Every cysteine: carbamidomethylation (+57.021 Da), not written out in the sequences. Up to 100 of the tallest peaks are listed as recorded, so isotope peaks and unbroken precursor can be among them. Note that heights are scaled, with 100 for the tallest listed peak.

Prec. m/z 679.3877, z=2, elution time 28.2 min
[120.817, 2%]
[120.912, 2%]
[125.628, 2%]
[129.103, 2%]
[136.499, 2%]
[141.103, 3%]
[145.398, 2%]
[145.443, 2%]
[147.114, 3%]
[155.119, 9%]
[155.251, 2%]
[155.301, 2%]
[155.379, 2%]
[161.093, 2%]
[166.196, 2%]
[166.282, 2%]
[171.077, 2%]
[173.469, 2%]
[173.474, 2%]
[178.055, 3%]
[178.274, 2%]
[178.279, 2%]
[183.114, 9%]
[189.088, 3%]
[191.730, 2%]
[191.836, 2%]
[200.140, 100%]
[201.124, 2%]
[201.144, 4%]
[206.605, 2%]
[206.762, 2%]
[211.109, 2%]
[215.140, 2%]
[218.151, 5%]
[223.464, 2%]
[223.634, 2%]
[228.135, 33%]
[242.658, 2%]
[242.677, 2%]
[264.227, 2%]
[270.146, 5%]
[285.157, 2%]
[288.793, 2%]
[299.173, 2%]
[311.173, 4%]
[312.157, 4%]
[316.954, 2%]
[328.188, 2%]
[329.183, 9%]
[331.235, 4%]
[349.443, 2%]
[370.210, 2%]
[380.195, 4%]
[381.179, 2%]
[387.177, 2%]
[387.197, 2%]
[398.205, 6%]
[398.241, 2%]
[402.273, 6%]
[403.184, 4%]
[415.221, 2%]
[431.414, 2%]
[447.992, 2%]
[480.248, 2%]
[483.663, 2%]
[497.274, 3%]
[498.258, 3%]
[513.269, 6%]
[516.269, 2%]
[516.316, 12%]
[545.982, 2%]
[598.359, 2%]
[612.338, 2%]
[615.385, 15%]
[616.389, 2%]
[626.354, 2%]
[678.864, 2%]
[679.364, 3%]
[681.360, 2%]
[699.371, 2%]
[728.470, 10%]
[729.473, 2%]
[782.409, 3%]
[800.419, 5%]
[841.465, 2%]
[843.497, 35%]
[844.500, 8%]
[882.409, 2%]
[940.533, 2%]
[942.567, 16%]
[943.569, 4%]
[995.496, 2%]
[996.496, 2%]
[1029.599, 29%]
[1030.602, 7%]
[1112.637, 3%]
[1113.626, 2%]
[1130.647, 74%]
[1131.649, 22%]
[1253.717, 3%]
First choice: NITSVDIVNALAK
How sure: 99%
Lower-ranked matches: none in contention
Elemental formula: C59H104N16O20
Precursor error: -0.3 ppm
Intensity explained: 77%
Backbone bonds with an ion: 11 of 12
Taxon: Kuenenia stuttgartiensis
Residues whose order the peaks leave open: N1-I2
Ions assigned: 129.10 = y1-H2O | 147.11 = y1 | 161.09 = TS-CO internal | 171.08 = TS-H2O internal | 189.09 = TS internal | 200.14 = a2 | 201.12 = y2-NH3 | 201.14 = a2 iso1 | 211.11 = b2-NH3 | 215.14 = IT internal | 218.15 = y2 | 228.14 = b2 | 285.16 = VNA internal | 299.17 = NAL internal | 311.17 = b3-H2O | 312.16 = b3-NH3 | 328.19 = VDI internal | 329.18 = b3 | 331.24 = y3 | 370.21 = NALA internal | 398.21 = b4-H2O | 398.24 = IVNA internal | 402.27 = y4 | 403.18 = TSVD internal | 415.22 = SVDI internal | 497.27 = b5-H2O | 498.26 = b5-NH3 | 516.32 = y5 | 598.36 = y6-NH3 | 615.39 = y6 | 616.39 = y6 iso1 | 728.47 = y7 | 729.47 = y7 iso1 | 843.50 = y8 | 844.50 = y8 iso1 | 942.57 = y9 | 943.57 = y9 iso1 | 1029.60 = y10 | 1030.60 = y10 iso1 | 1112.64 = y11-H2O | 1113.63 = y11-NH3 | 1130.65 = y11 | 1131.65 = y11 iso1

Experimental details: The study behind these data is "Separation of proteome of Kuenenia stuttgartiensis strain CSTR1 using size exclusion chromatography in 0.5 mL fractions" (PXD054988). The material is from Candidatus Kuenenia stuttgartensis. The sample: run type: fraction series; strain: CSTR1; material: cell extract; extract: size exclusion fraction F3 (0.5 mL); fraction: F3. Digestion enzyme: trypsin. These are HCD spectra acquired on Orbitrap Fusion.